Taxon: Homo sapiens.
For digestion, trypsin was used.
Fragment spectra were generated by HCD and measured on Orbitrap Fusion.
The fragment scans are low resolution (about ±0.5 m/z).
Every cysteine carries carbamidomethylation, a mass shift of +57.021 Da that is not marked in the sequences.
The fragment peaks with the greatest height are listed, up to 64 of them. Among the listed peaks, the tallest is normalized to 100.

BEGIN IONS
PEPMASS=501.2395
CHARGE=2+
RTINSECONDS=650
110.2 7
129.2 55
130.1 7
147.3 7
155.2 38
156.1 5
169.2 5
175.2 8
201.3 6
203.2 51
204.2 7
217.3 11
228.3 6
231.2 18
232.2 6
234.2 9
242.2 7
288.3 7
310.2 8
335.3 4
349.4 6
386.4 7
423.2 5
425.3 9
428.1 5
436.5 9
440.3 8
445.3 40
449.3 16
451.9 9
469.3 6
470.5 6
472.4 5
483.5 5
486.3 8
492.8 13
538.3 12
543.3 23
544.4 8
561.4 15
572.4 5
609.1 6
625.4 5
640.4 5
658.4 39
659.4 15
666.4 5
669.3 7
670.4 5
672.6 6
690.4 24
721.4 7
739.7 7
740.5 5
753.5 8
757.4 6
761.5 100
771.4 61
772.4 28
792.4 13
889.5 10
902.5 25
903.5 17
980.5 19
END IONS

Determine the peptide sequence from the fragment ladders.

Precursor m/z 501.2395 at 2+ works out to 1000.464 Da neutral mass.

From a start of water plus a proton (19.018), the y ions read from the C-terminal end:
y1 147.3: +128.3 = K/Q
y2 234.2: +86.9 = S
y3 349.4: +115.2 = D
y4 486.3: +136.9 = H
y5 543.3: +57.0 = G
y6 658.4: +115.1 = D
y7 771.4: +113.0 = L/I
y8 902.5: +131.1 = M
Gap from the last y ion to MH+: 99.0 = V

Assigned peptide VMIDGHDSK, theoretical mass 1000.465 Da. Note that the steps do not separate L from I or K from Q.

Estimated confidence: 99%
Interpreted peaks:
110.2  imm(H)
129.2  y1-H2O
147.3  y1
203.2  a2
231.2  b2
234.2  y2
349.4  y3
386.4  y7 2+
451.9  y8 2+
469.3  y4-NH3
486.3  y4
543.3  y5
544.4  y5 isotope
625.4  a6
640.4  y6-H2O
658.4  y6
659.4  y6 isotope
753.5  y7-H2O
771.4  y7
772.4  y7 isotope
902.5  y8
903.5  y8 isotope